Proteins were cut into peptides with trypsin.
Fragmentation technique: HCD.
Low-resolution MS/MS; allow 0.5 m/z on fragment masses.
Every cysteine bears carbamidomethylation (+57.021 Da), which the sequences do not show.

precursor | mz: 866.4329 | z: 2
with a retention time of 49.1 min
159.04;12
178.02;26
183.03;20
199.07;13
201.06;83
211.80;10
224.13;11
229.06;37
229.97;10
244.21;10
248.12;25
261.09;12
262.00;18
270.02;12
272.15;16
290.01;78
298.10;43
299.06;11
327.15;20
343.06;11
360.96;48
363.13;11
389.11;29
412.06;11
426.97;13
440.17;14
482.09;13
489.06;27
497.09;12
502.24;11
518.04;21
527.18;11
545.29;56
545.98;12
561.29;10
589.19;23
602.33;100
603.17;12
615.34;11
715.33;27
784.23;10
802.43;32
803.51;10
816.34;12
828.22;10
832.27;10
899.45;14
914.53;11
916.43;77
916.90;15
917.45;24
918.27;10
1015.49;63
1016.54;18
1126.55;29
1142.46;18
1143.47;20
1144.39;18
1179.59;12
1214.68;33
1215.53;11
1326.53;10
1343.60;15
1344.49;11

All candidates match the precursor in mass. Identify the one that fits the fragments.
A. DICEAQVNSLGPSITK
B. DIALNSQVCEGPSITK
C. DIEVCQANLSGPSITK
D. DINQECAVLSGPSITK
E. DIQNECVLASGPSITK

A, i.e. DICEAQVNSLGPSITK. Looking at matched b and y ions, we get 16 for A, 7 for B, 8 for C, 7 for D and 5 for E.

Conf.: secure
Labelled peaks:
  201.06 a2
  229.06 b2
  248.12 y2
  389.11 b3
  518.04 b4
  545.29 y5
  561.29 a5
  589.19 b5
  602.33 y6
  603.17 y6 M+1
  715.33 y7
  802.43 y8
  803.51 y8 M+1
  816.34 b7
  899.45 y9-NH3
  916.43 y9
  1015.49 y10
  1016.54 y10 M+1
  1126.55 y11-NH3
  1143.47 y11
  1144.39 y11 M+1
  1214.68 y12
  1215.53 y12 M+1
  1343.60 y13
  1344.49 y13 M+1